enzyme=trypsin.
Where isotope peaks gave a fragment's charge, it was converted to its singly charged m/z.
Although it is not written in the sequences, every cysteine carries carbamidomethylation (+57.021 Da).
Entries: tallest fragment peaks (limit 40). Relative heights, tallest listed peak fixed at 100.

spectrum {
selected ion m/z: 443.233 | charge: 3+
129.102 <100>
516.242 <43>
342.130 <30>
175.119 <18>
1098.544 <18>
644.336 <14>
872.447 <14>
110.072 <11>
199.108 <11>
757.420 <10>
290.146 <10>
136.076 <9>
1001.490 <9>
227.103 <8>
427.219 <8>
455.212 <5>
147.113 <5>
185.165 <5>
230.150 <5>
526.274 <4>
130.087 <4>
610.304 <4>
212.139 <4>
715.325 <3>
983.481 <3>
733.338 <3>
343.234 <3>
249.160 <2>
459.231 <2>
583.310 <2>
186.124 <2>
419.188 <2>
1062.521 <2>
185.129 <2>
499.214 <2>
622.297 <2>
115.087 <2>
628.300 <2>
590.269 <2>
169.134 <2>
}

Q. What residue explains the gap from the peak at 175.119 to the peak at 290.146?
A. The two peaks differ by 115.027; this matches aspartate (D), residue mass 115.027.

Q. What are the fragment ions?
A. y1 = 175.119, b2-H2O = 212.139, b2 = 230.150, y2 = 290.146, int(PED) = 342.130, y3 = 419.188, int(PEDI) = 455.212, y4-NH3 = 499.214, y4 = 516.242, int(PEDIK) = 583.310, y5 = 644.336, y6 = 757.420, y7 = 872.447, y8-H2O = 983.481, y8 = 1001.490, y9 = 1098.544

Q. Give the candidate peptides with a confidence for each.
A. TKPEDIKPEDR
Probability correct: 99%

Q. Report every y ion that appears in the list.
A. y1, y2, y3, y4, y5, y6, y7, y8 and y9.

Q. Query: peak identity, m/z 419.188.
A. The peak at m/z 419.188 belongs to y3, i.e. the last 3 residues (EDR), charge 1+.

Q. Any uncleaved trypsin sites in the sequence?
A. Zero missed sites.